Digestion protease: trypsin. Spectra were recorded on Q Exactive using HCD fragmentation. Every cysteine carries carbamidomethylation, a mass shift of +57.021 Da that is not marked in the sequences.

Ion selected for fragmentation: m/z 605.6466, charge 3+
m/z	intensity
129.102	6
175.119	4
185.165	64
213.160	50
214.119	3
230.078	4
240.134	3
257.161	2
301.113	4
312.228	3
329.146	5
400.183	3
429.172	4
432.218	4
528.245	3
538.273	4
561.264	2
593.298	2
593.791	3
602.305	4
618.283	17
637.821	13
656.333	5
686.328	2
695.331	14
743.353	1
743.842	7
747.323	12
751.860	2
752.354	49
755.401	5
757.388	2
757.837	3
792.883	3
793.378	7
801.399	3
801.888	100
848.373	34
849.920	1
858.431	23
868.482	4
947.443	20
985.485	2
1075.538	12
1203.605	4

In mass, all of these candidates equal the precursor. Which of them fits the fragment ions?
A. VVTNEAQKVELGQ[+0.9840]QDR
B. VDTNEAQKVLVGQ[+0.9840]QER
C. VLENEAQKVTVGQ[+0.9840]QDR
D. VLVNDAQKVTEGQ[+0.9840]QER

VLVNDAQKVTEGQ[+0.9840]QER (D). Matched b and y ions by option: 2 for A, 6 for B, 5 for C and 19 for D.

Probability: 95%
Fragment matches: [(801.888, "y14²⁺"), (185.165, "a2"), (213.160, "b2"), (752.354, "y13²⁺"), (848.373, "y7"), (858.431, "y15²⁺"), (947.443, "y8"), (618.283, "y5"), (695.331, "y12²⁺"), (637.821, "y11²⁺"), (747.323, "y6"), (1075.538, "y9"), (743.842, "y13-NH3²⁺"), (793.378, "y14-NH3²⁺"), (329.146, "internal VND"), (432.218, "y3"), (175.119, "y1"), (429.172, "internal NDAQ"), (538.273, "y9²⁺"), (1203.605, "y10"), (868.482, "b8"), (230.078, "internal ND"), (301.113, "internal NDA"), (602.305, "y10²⁺"), (792.883, "y14-H2O²⁺"), (400.183, "internal VNDA"), (312.228, "b3"), (593.791, "y10-NH3²⁺"), (214.119, "internal VN"), (561.264, "y4"), (257.161, "internal QK"), (593.298, "y10-H2O²⁺"), (686.328, "y12-H2O²⁺"), (849.920, "y15-NH3²⁺"), (743.353, "y13-H2O²⁺")]